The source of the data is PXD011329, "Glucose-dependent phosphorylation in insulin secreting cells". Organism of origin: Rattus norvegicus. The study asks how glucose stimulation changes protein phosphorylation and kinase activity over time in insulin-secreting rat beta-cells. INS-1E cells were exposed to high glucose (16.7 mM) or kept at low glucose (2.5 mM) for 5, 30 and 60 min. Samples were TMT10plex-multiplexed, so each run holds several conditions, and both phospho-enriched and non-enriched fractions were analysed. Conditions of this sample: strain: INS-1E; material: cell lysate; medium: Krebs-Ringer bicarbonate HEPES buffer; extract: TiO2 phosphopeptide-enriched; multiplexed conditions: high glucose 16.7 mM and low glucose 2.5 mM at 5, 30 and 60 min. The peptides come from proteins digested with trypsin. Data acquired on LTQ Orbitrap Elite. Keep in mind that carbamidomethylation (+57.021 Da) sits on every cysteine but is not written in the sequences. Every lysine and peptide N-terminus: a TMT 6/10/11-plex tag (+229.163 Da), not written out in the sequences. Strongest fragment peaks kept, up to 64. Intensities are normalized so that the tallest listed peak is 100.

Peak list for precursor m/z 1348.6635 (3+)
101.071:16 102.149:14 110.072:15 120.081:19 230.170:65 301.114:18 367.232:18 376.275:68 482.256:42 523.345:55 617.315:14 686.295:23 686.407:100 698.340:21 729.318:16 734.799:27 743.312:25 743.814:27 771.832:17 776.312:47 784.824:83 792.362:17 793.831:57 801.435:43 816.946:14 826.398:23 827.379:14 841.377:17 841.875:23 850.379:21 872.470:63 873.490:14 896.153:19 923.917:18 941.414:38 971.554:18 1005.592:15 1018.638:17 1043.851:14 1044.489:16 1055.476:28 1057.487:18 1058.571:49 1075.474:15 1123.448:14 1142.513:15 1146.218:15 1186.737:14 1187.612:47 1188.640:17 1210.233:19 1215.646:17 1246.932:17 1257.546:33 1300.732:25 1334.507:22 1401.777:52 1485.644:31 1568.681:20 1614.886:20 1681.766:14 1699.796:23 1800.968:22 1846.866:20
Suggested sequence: HDSEQDNSDNNTIFVQGLGENVTIESVADYFK (99%)
Theoretical neutral mass: 4042.9438 Da
Intensity explained: 75%
Cleavages seen: 25 of 31
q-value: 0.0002
Observed mass: 4042.969 Da
Residues whose order the peaks leave open: S3-E4, V15-L18, G19-E20, N21-V22
Annotated peaks: {"376.275": "y1", "523.345": "y2", "686.407": "y3", "801.435": "y4", "872.470": "y5", "971.554": "y6", "1058.571": "y7", "1187.612": "y8", "1300.732": "y9", "1401.777": "y10", "1614.886": "y12", "1800.968": "y14", "367.232": "b1", "482.256": "b2", "698.340": "b4", "826.398": "b5", "941.414": "b6", "1055.476": "b7", "1142.513": "b8", "1257.546": "b9", "686.295": "b10++", "1485.644": "b11", "743.312": "b11++", "793.831": "b12++", "850.379": "b13++", "923.917": "b14++", "734.799": "b11-NH3++", "1568.681": "b12-H2O", "784.824": "b12-H2O++", "1681.766": "b13-H2O", "841.377": "b13-H2O++", "841.875": "b13-NH3++", "1057.487": "b17-NH3++", "301.114": "internal GEN", "101.071": "imm Q", "110.072": "imm H", "120.081": "imm F", "230.170": "cleaved tag", "743.814": "b11++ iso1"}